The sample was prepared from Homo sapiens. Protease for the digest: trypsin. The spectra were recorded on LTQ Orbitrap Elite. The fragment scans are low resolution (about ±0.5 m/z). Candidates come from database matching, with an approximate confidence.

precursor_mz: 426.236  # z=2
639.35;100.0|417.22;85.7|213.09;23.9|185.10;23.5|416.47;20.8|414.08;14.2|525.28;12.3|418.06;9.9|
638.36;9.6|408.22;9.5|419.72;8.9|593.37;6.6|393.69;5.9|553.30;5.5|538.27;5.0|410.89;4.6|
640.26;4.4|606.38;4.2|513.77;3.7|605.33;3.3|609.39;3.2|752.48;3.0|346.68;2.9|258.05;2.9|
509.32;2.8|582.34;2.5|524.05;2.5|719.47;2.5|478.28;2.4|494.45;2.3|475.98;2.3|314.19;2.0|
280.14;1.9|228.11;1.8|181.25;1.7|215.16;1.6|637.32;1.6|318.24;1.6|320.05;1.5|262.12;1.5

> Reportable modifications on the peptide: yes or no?
Yes. Modification entry: a SILAC label on K7.

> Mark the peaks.
538.27 [y4], 639.35 [y5 +T], 752.48 [y6 +I], 213.09 [b2 +VI], 185.10 [a2], 417.22 [prec-H2O(2+)], 640.26 [y5 iso1]

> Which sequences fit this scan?
VITEEEK[+4.0251]
Chance of being right: 95%

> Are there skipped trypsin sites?
It has none.

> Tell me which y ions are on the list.
y4, y5 and y6.